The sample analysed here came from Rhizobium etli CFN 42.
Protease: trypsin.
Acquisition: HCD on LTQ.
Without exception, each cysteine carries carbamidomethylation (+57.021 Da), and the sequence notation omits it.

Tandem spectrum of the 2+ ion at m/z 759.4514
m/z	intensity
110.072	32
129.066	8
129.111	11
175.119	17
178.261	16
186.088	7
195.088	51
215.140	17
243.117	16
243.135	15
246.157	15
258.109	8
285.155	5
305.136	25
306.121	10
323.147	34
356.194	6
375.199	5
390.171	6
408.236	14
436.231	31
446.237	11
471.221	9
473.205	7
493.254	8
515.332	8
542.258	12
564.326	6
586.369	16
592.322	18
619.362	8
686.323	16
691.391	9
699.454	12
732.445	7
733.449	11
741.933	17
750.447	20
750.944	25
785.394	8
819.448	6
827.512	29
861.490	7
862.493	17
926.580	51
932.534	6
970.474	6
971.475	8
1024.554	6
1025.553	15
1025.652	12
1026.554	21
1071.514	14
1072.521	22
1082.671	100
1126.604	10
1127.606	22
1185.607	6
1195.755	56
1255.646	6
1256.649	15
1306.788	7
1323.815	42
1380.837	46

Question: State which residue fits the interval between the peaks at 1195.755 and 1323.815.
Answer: The observed gap, 128.060, agrees with the residue mass of glutamine (Q), 128.059.

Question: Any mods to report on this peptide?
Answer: No.

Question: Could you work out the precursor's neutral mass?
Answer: 1516.888 Da, i.e. (m/z − 1.00728) × 2.

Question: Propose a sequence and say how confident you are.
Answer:
#1 HGQIGVVQIAGLVAR	99%

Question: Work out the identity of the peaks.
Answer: Imm-H at 110.072; int. AG at 129.066; y1 at 175.119; int. GQ at 186.088; b2 at 195.088; y2 at 246.157; b3-H2O at 305.136; b3-NH3 at 306.121; b3 at 323.147; int. GQIG at 356.194; a4 at 408.236; b4 at 436.231; b5 at 493.254; y5 at 515.332; a6 at 564.326; y6 at 586.369; b6 at 592.322; b7 at 691.391; y7 at 699.454; p-H2O^2+ at 750.447; p-NH3^2+ at 750.944; b8 at 819.448; y8 at 827.512; y9 at 926.580; b9 at 932.534; y10 at 1025.652; y11 at 1082.671; y12 at 1195.755; y13-NH3 at 1306.788; y13 at 1323.815; y14 at 1380.837
Further peaks fit a co-eluting peptide: LEETLTSGADAITNAVSGTHER, charge 3, m/z 758.04; its peaks: b2 at 243.135; y6 at 686.323; y7 at 785.394; y9 at 970.474; y10 at 1071.514; y12 at 1255.646